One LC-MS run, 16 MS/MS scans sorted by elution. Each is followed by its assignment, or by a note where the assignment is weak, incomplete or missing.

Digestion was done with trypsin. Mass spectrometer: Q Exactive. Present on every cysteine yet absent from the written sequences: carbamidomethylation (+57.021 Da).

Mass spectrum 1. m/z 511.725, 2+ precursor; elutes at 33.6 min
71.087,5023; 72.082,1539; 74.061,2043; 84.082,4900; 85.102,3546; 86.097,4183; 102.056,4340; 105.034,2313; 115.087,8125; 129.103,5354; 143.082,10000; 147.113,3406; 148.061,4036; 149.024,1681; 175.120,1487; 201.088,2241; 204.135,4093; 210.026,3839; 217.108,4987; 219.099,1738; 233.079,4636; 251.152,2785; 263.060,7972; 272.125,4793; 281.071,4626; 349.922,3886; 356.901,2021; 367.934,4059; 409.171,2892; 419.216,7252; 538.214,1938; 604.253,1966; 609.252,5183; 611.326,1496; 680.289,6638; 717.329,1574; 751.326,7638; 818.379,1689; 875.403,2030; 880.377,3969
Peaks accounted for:
148.061 y1+
219.099 y2+
538.214 y5+
609.252 y6+
680.289 y7+
751.326 y8+
880.377 y9+
143.082 b2+
272.125 b3+
201.088 y2-H2O+
115.087 a2+
102.056 imm(E)
Suggested sequence: AAEAAAEPAAE + a sodium ion in place of a proton (+21.982 Da) (site open) [highly likely, 90%]

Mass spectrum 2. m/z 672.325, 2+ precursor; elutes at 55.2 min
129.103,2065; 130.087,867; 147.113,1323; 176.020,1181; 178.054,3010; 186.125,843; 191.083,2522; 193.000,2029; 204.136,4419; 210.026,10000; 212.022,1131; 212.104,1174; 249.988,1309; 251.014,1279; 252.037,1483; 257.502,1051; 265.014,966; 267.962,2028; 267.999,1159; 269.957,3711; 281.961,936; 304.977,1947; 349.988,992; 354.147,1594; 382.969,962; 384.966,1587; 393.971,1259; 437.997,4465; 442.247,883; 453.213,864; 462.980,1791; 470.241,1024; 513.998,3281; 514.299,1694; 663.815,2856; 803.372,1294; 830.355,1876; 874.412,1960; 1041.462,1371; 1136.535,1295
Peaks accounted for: none
Suggested sequence: no peptide assigned

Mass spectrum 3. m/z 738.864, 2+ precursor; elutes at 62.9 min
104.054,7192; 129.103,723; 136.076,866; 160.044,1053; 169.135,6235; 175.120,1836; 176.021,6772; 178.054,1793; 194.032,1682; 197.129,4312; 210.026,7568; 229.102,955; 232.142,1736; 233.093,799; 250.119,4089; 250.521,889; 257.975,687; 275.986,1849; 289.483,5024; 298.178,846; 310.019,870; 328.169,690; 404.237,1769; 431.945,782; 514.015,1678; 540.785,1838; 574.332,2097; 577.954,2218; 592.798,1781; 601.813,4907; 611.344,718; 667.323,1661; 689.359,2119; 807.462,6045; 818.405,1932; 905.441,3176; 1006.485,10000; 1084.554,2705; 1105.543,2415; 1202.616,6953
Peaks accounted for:
175.120 y1+
232.142 y2+
574.332 y6+
689.359 y7+
818.405 y8+
905.441 y9+
1006.485 y10+
1105.543 y11+
1202.616 y12+
601.813 y12++
667.323 y13++
592.798 y12-H2O++
169.135 PV-CO internal
197.129 PV internal
229.102 MP internal
298.178 PVT internal
328.169 MPV internal
104.054 imm(M)
Suggested sequence: AAMPVTSEDGTAIGR selected as M+1 [almost certain, 99%]
Backbone bonds with an ion: 10 of 14

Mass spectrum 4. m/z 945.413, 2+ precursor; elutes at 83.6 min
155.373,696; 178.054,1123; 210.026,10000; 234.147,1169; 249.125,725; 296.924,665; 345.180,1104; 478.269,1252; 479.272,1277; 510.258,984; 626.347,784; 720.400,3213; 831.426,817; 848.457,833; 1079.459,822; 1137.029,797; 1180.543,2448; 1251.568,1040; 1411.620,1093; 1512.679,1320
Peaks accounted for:
234.147 y2+
510.258 y4+
720.400 y6+
848.457 y7+
1180.543 y10+
1251.568 y11+
1411.620 y12+
1512.679 y13+
345.180 y3-H2O+
831.426 y7-NH3+
Suggested sequence: AGTFTCAGCDQPLFESK selected as M+1 [highly likely, 90%]
Backbone bonds with an ion: 8 of 16

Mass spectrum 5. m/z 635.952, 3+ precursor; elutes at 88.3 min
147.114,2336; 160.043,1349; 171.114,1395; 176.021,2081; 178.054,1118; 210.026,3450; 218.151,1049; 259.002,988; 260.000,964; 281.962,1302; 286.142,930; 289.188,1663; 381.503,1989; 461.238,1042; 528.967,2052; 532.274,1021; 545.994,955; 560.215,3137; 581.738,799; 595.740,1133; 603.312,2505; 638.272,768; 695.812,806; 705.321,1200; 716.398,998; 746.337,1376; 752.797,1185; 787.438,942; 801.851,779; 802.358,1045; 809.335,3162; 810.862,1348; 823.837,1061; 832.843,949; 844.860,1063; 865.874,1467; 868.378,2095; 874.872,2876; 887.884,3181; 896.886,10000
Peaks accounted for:
147.114 y1+
218.151 y2+
289.188 y3+
461.238 y5+
532.274 y6+
603.312 y7+
716.398 y8+
787.438 y9+
695.812 y14++
746.337 y15++
810.862 y16++
868.378 y17++
896.886 y18++
171.114 b2+
286.142 b3+
801.851 y16-H2O++
802.358 y16-NH3++
887.884 y18-H2O++
Suggested sequence: IGDETVTSYDAIAAGDAAK, carrying a calcium ion in place of two protons (+37.947 Da) at an undetermined site [highly likely, 90%]

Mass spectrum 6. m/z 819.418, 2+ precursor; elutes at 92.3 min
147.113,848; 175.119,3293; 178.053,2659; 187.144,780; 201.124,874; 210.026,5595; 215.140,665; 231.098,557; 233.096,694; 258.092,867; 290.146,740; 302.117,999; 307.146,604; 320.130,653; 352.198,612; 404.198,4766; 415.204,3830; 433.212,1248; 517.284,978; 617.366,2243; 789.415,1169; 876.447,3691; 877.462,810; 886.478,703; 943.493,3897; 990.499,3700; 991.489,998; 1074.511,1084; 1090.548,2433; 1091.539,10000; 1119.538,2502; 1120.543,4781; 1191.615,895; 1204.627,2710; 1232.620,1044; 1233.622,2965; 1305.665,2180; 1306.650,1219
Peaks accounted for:
175.119 y1+
290.146 y2+
617.366 y5+
789.415 y7+
876.447 y8+
990.499 y9+
1091.539 y10+
1204.627 y11+
1305.665 y12+
201.124 b2+
433.212 b4+
1074.511 y10-NH3+
415.204 b4-H2O+
187.144 TI-CO internal
215.140 TI internal
233.096 MT internal
302.117 SMT-H2O internal
320.130 SMT internal
Suggested sequence: LSMTITNSGDTLIDR selected as M+1 [almost certain, 99%]
Backbone bonds with an ion: 10 of 14

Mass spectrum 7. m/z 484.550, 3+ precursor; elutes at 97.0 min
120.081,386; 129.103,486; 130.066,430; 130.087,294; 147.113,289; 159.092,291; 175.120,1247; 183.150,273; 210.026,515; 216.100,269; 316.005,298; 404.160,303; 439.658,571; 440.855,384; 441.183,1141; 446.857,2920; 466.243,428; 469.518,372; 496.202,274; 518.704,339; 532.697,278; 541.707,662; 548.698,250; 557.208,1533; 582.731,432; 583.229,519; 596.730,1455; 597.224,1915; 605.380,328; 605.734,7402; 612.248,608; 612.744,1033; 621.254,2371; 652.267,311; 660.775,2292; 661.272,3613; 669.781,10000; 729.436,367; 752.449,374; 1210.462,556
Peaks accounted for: none
Suggested sequence: unidentified

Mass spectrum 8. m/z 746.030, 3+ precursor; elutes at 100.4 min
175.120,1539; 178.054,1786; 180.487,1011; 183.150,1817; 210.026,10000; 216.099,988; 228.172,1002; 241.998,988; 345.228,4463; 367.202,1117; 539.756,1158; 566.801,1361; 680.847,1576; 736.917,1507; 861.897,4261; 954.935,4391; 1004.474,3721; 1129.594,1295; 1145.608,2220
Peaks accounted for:
367.202 y3+
566.801 y11++
680.847 y13++
861.897 y16++
954.935 y17++
1004.474 y18++
228.172 b2+
Suggested sequence: KVVWSCDPMHGNTITAAGYK selected as M+1 [highly likely, 90%]
Backbone bonds with an ion: 6 of 19

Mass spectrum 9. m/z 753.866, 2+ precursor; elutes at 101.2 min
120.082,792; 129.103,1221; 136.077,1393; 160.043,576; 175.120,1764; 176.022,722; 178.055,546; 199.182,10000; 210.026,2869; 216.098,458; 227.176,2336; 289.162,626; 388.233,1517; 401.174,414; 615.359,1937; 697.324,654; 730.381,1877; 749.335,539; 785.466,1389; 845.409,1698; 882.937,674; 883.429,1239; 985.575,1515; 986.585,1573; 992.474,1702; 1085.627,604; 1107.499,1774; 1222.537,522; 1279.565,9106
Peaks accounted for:
175.120 y1+
289.162 y2+
388.233 y3+
615.359 y5+
730.381 y6+
845.409 y7+
992.474 y8+
1107.499 y9+
1222.537 y10+
1279.565 y11+
227.176 b2+
199.182 a2+
120.082 imm(F)
Suggested sequence: LIGDDFDDNLVNR selected as M+1 [almost certain, 99%]
Backbone bonds with an ion: 10 of 12

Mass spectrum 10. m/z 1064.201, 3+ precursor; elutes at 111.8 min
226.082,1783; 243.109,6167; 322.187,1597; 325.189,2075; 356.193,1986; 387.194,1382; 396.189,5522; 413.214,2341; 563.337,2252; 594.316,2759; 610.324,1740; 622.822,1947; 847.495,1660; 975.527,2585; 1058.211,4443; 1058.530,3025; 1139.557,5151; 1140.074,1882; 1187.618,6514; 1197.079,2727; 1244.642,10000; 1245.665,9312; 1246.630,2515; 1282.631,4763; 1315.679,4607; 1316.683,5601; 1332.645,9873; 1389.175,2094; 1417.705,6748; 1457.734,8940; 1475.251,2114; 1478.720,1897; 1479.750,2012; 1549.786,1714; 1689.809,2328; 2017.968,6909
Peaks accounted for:
322.187 y2+
563.337 y4+
975.527 y8+
1187.618 y10+
594.316 y10++
1244.642 y11+
622.822 y11++
1315.679 y12+
1478.720 y13+
1549.786 y14+
1139.557 y20++
1197.079 y21++
1332.645 y24++
1389.175 y25++
1417.705 y26++
243.109 b2+
356.193 b3+
413.214 b4+
226.082 b2-NH3+
396.189 b4-NH3+
610.324 b6-NH3+
1316.683 y12+ isotope
Suggested sequence: QNLGITAVDMKPQ[Deamidated]QDAYAGPDQNAVQIFR selected as M+1 [about even, 45%]; QNLGITAVDMKPQQ[Deamidated]DAYAGPDQNAVQIFR selected as M+1 [less likely, 35%]; QNLGITAVDMKPQQDAYAGPDQNAVQIFR selected as M+2 [less likely, 10%]

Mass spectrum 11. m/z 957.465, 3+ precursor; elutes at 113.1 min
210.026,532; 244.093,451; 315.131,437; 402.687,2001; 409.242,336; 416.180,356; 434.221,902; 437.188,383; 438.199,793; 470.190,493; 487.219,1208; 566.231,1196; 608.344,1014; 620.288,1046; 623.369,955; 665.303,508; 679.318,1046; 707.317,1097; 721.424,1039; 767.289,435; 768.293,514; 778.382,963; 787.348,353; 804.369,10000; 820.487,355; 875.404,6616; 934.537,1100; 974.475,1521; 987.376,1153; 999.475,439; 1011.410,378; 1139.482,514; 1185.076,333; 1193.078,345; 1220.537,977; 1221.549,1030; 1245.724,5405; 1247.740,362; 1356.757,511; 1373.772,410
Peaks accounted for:
409.242 y3+
608.344 y5+
721.424 y6+
820.487 y7+
934.537 y8+
1245.724 y11+
623.369 y11++
1373.772 y12+
416.180 b4+
487.219 b5+
1356.757 y12-NH3+
470.190 b5-NH3+
244.093 GAN[Deamidated] internal
315.131 NEA internal
Suggested sequence: ATNEAPEGAN[Deamidated]GNGNAQQPTLNVLAQYVK [about even, 40%]; ATNEAPEGANGN[Deamidated]GNAQQPTLNVLAQYVK [about even, 40%]; ATNEAPEGANGNGN[Deamidated]AQQPTLNVLAQYVK [less likely, 10%]

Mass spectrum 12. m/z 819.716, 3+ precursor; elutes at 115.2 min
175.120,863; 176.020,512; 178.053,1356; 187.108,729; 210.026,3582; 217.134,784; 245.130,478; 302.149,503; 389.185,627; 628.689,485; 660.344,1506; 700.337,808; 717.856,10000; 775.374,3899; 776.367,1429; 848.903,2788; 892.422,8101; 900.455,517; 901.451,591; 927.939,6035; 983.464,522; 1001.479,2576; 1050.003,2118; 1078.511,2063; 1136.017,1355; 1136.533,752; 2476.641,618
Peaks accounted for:
175.120 y1+
660.344 y5+
775.374 y6+
717.856 y12++
848.903 y14++
892.422 y15++
927.939 y16++
1001.479 y17++
1050.003 y18++
1078.511 y19++
1136.017 y20++
187.108 b2+
217.134 PF-CO internal
245.130 PF internal
302.149 GPF internal
Suggested sequence: VSDGPFASFN[Deamidated]GFVQEVDEERAR [almost certain, 98%]
Backbone bonds with an ion: 11 of 21

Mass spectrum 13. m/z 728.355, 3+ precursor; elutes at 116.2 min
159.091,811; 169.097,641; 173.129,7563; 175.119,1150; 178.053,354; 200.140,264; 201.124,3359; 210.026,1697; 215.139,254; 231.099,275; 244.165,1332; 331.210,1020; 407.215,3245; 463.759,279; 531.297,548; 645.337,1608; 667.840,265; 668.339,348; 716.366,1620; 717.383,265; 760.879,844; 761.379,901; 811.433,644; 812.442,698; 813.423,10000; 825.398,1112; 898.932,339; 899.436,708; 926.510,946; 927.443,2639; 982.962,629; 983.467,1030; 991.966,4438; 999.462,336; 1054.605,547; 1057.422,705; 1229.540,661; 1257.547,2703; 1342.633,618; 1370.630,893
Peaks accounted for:
175.119 y1+
331.210 y3+
531.297 y5+
645.337 y6+
716.366 y7+
813.423 y8+
407.215 y8++
926.510 y9+
463.759 y9++
667.840 y13++
760.879 y14++
825.398 y15++
898.932 y16++
927.443 y17++
991.966 y18++
201.124 b2+
1257.547 b11+
1370.630 b12+
982.962 y18-H2O++
173.129 a2+
1342.633 a12+
169.097 PA internal
159.091 imm(W)
668.339 y13++ isotope
761.379 y14++ isotope
899.436 y16++ isotope
983.467 y18-H2O++ isotope
Suggested sequence: SIEGFEWGVTELPANAEGVR with a sodium ion in place of a proton (+21.982 Da) (unlocalised) [highly likely, 90%]

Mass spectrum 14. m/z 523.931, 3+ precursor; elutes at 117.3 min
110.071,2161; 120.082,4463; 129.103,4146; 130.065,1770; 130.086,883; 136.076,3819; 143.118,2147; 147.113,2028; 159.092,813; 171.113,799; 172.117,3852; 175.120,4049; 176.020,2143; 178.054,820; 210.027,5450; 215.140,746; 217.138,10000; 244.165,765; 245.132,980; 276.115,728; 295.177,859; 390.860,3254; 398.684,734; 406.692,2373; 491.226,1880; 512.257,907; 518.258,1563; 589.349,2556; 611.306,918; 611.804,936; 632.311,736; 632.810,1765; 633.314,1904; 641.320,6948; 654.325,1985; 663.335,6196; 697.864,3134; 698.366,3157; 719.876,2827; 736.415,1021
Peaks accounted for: none
Suggested sequence: no reliable match

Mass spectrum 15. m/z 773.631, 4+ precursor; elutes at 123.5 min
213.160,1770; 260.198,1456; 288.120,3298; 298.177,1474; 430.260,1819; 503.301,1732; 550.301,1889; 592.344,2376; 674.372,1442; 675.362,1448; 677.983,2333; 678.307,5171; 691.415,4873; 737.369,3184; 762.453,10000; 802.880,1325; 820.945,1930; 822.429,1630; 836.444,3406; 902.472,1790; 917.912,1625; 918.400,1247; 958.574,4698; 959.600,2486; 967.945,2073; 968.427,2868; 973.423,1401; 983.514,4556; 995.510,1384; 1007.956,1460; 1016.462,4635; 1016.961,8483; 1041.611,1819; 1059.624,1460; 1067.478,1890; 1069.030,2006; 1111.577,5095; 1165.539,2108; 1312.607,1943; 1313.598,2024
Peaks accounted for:
260.198 y2+
503.301 y4+
822.429 y7+
1313.598 y11+
802.880 y13++
917.912 y15++
968.427 y16++
1016.961 y17++
678.307 y17+++
1067.478 y18++
1165.539 y20++
213.160 b2+
592.344 b5+
691.415 b6+
762.453 b7+
430.260 b8++
958.574 b9+
1059.624 b10+
1007.956 y17-H2O++
1041.611 b10-H2O+
1069.030 b19-H2O++
298.177 PVT internal
Suggested sequence: LVLEHVAPVTPTDDYKFDNDFGN[Deamidated]GWLK [more likely than not, 80%]; LVLEHVAPVTPTDDYKFDN[Deamidated]DFGNGWLK [less likely, 10%]

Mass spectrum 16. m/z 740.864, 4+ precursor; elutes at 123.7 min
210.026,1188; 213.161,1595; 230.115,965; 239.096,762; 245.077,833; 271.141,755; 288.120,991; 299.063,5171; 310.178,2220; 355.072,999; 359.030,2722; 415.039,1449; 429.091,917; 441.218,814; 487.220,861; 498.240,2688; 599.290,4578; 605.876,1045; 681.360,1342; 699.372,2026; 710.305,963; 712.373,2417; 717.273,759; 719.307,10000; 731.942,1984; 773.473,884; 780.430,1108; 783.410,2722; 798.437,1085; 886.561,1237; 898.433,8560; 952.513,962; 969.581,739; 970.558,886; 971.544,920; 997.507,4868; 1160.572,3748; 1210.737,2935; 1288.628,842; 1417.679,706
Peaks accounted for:
310.178 y2+
441.218 y3+
498.240 y4+
599.290 y5+
712.373 y6+
783.410 y7+
898.433 y8+
997.507 y9+
1160.572 y10+
1288.628 y11+
1417.679 y12+
288.120 b3+
487.220 b5+
699.372 b7+
798.437 b8+
681.360 b7-H2O+
780.430 b8-H2O+
952.513 b10-H2O+
213.161 LV internal
230.115 TQ internal
245.077 ED internal
Suggested sequence: GETQALVVATLGTGEDEQYVDALTGMYK selected as M+1 [almost certain, 99%]
Backbone bonds with an ion: 15 of 27